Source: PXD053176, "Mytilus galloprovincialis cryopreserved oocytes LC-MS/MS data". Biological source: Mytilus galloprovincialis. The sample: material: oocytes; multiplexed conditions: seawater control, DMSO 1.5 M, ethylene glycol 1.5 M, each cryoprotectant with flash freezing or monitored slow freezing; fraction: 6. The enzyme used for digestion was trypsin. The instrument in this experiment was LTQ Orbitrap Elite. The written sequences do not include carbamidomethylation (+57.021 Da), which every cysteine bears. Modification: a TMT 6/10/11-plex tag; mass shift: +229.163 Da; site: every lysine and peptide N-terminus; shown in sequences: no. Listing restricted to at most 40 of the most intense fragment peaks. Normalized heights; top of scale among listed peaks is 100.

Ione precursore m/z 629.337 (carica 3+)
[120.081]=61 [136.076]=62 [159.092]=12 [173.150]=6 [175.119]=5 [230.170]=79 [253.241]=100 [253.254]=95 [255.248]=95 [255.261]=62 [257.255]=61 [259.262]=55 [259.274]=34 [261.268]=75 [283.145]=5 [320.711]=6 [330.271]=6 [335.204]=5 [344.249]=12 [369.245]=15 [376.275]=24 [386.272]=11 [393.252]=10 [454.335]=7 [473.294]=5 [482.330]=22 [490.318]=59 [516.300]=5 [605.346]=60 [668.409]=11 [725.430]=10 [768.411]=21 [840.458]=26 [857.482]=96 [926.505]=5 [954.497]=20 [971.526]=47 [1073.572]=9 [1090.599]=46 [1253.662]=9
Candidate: RLWGDNFYN(deam)NK [0.99]
Theoretical neutral mass: 1884.9888 Da
From protein: Elongation factor 2 (MGAL_10B026869, A0A8B6EYD8)
Protein positions: 248-258
Taxon: Mytilus galloprovincialis
Neutral mass: 1884.989 Da
Residues whose order the peaks leave open: L2-D5
Fragment matches: 376.275: y1 +K, 490.318: y2 +N, 605.346: y3 +N(deam), 768.411: y4 +Y, 386.272: b1 +R, 857.482: b5, 971.526: b6 +N, 473.294: y2-17, 482.330: b2-17, 668.409: b3-17, 725.430: b4-17, 840.458: b5-17, 954.497: b6-17, 120.081: immonium F, 136.076: immonium Y, 159.092: immonium W, 230.170: tag ion